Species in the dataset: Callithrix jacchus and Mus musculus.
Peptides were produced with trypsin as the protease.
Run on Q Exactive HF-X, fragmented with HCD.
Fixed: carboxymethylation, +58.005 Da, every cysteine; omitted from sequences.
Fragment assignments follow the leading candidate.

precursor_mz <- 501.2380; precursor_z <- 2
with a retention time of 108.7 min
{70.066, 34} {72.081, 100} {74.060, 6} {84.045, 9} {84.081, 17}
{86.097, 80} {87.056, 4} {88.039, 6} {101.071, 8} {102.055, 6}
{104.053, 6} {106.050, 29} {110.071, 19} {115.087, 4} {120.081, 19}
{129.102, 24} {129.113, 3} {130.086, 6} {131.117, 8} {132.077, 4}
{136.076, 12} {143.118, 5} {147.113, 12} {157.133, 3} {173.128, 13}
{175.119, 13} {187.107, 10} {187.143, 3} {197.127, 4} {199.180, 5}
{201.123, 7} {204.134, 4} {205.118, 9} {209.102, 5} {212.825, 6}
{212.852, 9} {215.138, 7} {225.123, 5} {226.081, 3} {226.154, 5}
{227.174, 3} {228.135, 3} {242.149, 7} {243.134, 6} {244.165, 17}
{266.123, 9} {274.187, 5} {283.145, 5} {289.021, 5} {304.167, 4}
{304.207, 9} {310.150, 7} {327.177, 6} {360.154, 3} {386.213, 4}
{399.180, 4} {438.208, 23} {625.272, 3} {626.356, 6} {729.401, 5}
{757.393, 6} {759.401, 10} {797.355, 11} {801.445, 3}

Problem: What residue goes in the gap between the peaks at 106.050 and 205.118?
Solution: The spacing of 99.068 matches valine (V), whose residue mass is 99.068.

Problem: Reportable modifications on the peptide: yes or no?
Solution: None to report.

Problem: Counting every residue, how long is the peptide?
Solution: 9 amino acid residues.

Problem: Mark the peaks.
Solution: 106.050 y1 +S, 205.118 y2 +V, 310.150 b3 +ATH, 438.208 b4 +Q, 797.355 b7 +PFD, 399.180 b7^2, 88.039 y1-H2O, 187.107 y2-H2O, 360.154 int. PFD, 70.066 imm P, 72.081 imm V, 74.060 imm T, 84.045 imm Q-NH3, 101.071 imm Q, 110.071 imm H, 120.081 imm F

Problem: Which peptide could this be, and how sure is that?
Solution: ATHQPFDVS, 0.95

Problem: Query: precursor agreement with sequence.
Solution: Calculated m/z: 501.2380; error: 0.0 ppm.